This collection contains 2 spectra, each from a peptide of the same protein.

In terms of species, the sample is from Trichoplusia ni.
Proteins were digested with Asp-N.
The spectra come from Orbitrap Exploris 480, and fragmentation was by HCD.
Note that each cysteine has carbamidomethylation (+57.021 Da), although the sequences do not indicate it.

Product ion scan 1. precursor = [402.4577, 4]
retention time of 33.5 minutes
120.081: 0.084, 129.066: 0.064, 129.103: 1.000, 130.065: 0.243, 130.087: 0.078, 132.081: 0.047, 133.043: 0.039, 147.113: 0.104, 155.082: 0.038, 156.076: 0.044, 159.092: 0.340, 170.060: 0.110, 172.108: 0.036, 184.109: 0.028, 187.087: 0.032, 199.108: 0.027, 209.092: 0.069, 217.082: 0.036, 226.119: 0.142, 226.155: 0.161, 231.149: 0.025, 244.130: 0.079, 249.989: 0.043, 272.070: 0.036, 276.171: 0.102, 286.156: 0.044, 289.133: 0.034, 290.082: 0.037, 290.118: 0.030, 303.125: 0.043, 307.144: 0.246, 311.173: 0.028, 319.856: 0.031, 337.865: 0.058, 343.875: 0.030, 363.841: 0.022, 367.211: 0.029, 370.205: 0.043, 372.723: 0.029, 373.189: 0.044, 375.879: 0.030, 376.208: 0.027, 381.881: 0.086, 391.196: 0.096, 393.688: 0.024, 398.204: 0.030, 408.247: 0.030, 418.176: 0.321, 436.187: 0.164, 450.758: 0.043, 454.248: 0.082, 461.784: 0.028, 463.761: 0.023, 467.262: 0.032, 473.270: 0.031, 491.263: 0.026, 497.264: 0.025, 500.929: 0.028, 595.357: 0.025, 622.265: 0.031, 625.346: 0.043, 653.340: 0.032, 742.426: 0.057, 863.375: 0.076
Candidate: DKFKPKPGSWECK (0.99)
Labelled peaks: {"120.081": "imm(F)", "129.103": "y1-H2O", "130.087": "y1-NH3", "133.043": "imm(C(cam))", "147.113": "y1", "159.092": "imm(W)", "226.119": "b2-H2O", "244.130": "b2", "289.133": "y2-H2O", "290.118": "y2-NH3", "303.125": "y4-NH3^2+", "307.144": "y2", "372.723": "b6^2+", "373.189": "b3-H2O", "391.196": "b3", "398.204": "precursor-NH3^4+", "418.176": "y3-H2O", "436.187": "y3", "467.262": "PKPGS internal", "622.265": "y4", "653.340": "PKPGSW internal", "863.375": "y7"}

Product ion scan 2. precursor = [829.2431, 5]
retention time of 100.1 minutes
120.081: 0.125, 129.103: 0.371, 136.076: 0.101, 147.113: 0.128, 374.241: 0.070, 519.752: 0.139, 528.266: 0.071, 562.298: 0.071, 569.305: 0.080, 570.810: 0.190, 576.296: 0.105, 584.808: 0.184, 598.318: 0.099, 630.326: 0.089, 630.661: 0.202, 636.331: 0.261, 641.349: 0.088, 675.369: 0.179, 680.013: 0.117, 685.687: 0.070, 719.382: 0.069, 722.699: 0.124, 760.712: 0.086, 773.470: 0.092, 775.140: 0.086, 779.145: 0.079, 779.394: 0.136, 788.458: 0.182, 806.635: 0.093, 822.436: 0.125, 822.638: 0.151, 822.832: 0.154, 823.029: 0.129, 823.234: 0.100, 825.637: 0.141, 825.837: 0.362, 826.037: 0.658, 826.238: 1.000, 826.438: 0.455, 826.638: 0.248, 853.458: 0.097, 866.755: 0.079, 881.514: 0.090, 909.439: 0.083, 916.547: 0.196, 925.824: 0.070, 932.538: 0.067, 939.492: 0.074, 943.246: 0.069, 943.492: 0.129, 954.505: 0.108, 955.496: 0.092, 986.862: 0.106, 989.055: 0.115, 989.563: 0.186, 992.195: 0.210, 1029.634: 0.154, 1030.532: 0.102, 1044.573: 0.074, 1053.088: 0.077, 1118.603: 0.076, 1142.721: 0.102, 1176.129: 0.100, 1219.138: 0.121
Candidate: DENRKLGNQIISSIHSNMQNTTDQFKLLKISVDQVK (0.99)
Labelled peaks: {"120.081": "imm(F)", "129.103": "y1-H2O", "147.113": "y1", "374.241": "y3", "519.752": "b9-NH3^2+", "528.266": "b9^2+", "569.305": "b15^3+", "576.296": "b10-NH3^2+", "584.808": "b10^2+", "598.318": "b16^3+", "636.331": "b17^3+", "641.349": "b11^2+", "675.369": "y6", "680.013": "b18^3+", "719.382": "b13-H2O^2+", "722.699": "b19^3+", "760.712": "b20^3+", "773.470": "y13^2+", "788.458": "y7", "825.637": "precursor-H2O^5+", "825.837": "precursor-NH3^5+", "826.037": "precursor-NH3^5+ isotope", "826.238": "precursor-NH3^5+ 2nd isotope", "826.438": "precursor-NH3^5+ 3rd isotope", "853.458": "b15^2+", "881.514": "y15^2+", "916.547": "y8", "954.505": "y25^3+", "989.055": "y17^2+", "989.563": "y17^2+ isotope", "992.195": "y26^3+", "1029.634": "y9", "1044.573": "y18-NH3^2+", "1053.088": "y18^2+", "1118.603": "y19^2+", "1142.721": "y10", "1219.138": "y21^2+"}

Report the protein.
E3 SUMO-protein ligase RanBP2-like (LOC113492734, A0A7E5VD10).